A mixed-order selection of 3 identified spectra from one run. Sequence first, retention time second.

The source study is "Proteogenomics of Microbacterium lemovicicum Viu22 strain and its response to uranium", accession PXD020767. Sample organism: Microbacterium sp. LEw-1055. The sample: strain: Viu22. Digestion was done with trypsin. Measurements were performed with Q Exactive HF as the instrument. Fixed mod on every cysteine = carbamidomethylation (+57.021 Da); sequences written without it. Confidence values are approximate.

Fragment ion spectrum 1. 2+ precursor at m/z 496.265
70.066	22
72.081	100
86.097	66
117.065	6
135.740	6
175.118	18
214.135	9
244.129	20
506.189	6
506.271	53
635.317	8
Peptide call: SGVIEPFSR [99%]
Peak labels: 70.07 imm P, 72.08 imm V, 86.10 imm L/I, 117.07 a2, 175.12 y1, 244.13 b3, 506.27 y4, 635.32 y5
Recorded at 55.5 min

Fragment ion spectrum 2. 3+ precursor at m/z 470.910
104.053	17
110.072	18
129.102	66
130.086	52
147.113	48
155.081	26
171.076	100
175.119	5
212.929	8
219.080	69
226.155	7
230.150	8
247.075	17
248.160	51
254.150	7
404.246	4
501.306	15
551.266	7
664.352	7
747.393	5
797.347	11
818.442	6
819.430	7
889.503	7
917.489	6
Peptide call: DMAHRGELPGVTK [99%]
Peak labels: 104.05 imm M, 110.07 imm H, 129.10 y1-H2O, 130.09 y1-NH3, 147.11 y1, 155.08 int PG, 219.08 a2, 230.15 y2-H2O, 247.08 b2, 248.16 y2, 254.15 int PGV, 404.25 y4, 501.31 y5, 797.35 b7
Recorded at 30.6 min

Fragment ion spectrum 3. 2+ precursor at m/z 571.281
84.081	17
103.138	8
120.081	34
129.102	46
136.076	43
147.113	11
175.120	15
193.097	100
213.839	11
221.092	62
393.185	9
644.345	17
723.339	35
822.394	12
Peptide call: GYVVSDKMDK [99%]
Peak labels: 84.08 imm K-NH3, 129.10 y1-H2O, 136.08 imm Y, 147.11 y1, 193.10 a2, 221.09 b2, 393.19 y3, 723.34 y6, 822.39 y7
Recorded at 26.8 min